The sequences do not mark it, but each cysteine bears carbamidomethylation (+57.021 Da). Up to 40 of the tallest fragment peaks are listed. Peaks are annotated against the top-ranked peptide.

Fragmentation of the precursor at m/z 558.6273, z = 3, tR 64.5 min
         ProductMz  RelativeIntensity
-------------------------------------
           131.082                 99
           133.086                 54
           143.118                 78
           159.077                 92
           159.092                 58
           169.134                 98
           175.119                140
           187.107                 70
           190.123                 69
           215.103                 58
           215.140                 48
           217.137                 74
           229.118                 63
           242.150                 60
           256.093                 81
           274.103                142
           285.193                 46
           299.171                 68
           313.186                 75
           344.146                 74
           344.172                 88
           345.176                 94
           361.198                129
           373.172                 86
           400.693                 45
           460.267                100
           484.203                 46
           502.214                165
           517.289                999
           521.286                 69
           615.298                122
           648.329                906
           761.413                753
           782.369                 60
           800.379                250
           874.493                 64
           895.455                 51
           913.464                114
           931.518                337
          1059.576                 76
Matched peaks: 175.119 [y1 +R], 361.198 [y2 +W], 460.267 [y3 +V], 517.289 [y4 +G], 648.329 [y5 +M], 761.413 [y6 +L], 874.493 [y7 +I], 931.518 [y8 +G], 1059.576 [y9 +Q], 159.077 [b2 +AS], 274.103 [b3 +D], 373.172 [b4 +V], 502.214 [b5 +E], 615.298 [b6 +I], 800.379 [b8 +QG], 913.464 [b9 +I], 344.172 [y2-17], 256.093 [b3-18], 484.203 [b5-18], 782.369 [b8-18], 895.455 [b9-18], 131.082 [a2], 345.176 [a4], 187.107 [int DV-28], 215.103 [int DV], 229.118 [int VE], 242.150 [int IQ], 299.171 [int IQG], 344.146 [int DVE], 159.092 [imm W]
Sequences that fit: {"ASDVEIQGILMGVWR": "secure"}
Modified residues: none | Precursor error: -0.4 ppm | Bond coverage: 13 of 14 | Taxon: Synechocystis sp. | Measured neutral mass: 1672.860 Da | Residues whose order the peaks leave open: A1-S2

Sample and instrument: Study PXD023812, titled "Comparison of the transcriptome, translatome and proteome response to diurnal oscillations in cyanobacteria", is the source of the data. The sample under study is from Synechocystis sp. PCC 6803 substr. GT-I. Sample details: strain: PCC 6803 substrain GT-I; material: cells; medium: BG-11; setting: turbidostat photobioreactor, artificial day-night light regime, 7% CO2. Enzymatic digestion was performed using trypsin. Spectra were acquired by HCD fragmentation; the instrument was Q Exactive HF.